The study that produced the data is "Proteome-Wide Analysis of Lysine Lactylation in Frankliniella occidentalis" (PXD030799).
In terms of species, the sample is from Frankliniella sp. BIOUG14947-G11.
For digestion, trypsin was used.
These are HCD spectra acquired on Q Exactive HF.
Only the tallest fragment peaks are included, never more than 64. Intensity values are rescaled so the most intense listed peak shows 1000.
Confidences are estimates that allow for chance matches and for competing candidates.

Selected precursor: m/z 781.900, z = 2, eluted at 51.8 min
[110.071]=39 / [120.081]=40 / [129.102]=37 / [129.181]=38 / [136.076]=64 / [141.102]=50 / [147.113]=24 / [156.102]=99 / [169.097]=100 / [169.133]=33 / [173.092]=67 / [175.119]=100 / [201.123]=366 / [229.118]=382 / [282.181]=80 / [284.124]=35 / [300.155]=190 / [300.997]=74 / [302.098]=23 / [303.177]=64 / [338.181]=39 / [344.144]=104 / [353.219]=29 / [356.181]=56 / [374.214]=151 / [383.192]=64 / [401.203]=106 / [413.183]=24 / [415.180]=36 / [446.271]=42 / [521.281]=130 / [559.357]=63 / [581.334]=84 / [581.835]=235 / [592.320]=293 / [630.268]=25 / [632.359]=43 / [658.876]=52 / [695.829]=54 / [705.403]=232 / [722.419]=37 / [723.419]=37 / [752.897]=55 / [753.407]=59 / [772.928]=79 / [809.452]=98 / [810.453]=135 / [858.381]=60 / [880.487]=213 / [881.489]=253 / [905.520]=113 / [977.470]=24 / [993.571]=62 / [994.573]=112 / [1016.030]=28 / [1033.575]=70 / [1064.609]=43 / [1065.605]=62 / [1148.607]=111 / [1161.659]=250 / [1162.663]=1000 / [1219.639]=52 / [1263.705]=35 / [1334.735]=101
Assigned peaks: imm. F = 120.081, y1 = 175.119, a2 = 201.123, b2 = 229.118, internal IDA = 300.155, internal DAD = 302.098, y2 = 303.177, b3 = 344.144, y3 = 374.214, b4 = 415.180, y4 = 521.281, y5 = 592.320, y6 = 705.403, b7 = 858.381, y7 = 905.520, y8 = 1033.575, y9 = 1148.607, y10 = 1219.639
Interpretation: DIDADQK(+72.02)IAFAQR
Match probability: 90%
Theoretical neutral mass: 1561.7736 Da; Matched intensity: 37%; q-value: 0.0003; Observed mass: 1561.785 Da; Stretches of unproven order: D1-I2